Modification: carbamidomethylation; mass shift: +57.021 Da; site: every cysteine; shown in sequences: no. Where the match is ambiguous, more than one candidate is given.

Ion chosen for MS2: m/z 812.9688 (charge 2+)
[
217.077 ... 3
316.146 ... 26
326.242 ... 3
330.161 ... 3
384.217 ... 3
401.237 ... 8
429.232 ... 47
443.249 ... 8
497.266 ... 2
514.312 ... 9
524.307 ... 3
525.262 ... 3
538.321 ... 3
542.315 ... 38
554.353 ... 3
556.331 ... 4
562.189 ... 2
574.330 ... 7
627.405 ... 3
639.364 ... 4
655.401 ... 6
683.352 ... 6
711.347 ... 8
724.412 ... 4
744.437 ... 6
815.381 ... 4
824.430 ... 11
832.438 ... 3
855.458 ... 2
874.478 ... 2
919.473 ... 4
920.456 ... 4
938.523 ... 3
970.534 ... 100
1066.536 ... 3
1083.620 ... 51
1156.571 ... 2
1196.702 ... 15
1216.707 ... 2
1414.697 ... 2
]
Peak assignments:
574.330	y4
744.437	y6
970.534	y8
1083.620	y9
1196.702	y10
316.146	b3
429.232	b4
542.315	b5
655.401	b6
855.458	y7-H2O
524.307	b5-H2O
401.237	a4
627.405	a6
326.242	internal VLI
525.262	internal PEAVQ
711.347	internal PEAVQW
Best candidate: TDVLILPEAVQWIK, very likely, 90%
Mods: none
Formula: C77H125N17O21
Monoisotopic mass: 1623.9236 Da
Bonds covered: 6 of 13
Organism: Mus musculus
Precursor neutral mass: 1623.923 Da
Residues whose order the peaks leave open: T1-V3, P7-E8, A9-V10, Q11-K14

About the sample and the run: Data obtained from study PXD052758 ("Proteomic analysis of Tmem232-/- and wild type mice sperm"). Origin (species): Mus musculus. Sample conditions: material: sperm from caudal epididymis; time: 8 weeks old; multiplexed genotypes: Tmem232 knockout and wild type. The protease used was trypsin. The measurements were made on timsTOF Pro. Peaks come from MaxQuant's processed lists, in which most multiply charged fragments are given as 1+.